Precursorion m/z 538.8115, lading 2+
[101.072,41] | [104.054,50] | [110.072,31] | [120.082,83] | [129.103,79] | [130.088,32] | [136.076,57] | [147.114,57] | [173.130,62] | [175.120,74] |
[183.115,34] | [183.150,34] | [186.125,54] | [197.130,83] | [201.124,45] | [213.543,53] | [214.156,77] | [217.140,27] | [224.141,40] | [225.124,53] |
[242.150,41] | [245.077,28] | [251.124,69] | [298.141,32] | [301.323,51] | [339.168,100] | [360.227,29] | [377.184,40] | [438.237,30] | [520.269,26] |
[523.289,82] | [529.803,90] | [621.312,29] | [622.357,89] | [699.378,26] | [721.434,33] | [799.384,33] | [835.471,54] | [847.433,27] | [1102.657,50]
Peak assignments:
147.114	y1+
360.227	y3+
523.289	y4+
622.357	y5+
721.434	y6+
835.471	y7+
242.150	b2+
129.103	y1-H2O+
130.088	y1-NH3+
224.141	b2-H2O+
225.124	b2-NH3+
339.168	b3-NH3+
438.237	b4-NH3+
699.378	b6-H2O+
101.072	a1+
214.156	a2+
529.803	prec-H2O++
377.184	internal VYN
136.076	immonium Y
Candidates, best first:
* QLNVVYNVK (99%)
Modifications: none | Formula: C49H81N13O14 | Matched intensity: 52% | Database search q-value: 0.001 | Organism: Homo sapiens | Cleavage: one end was not made by the enzyme

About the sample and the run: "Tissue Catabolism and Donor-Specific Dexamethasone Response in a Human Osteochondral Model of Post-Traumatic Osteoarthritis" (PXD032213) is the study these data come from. Sample species: Homo sapiens. Sample conditions: material: explant culture medium; clinical group: normal (Collins grade 0-1); treatment: no treatment; time: pooled medium days 3-21; medium: low-glucose phenol red-free DMEM. Protein cleavage by trypsin. Note that the data were acquired on Q Exactive HF-X with HCD fragmentation.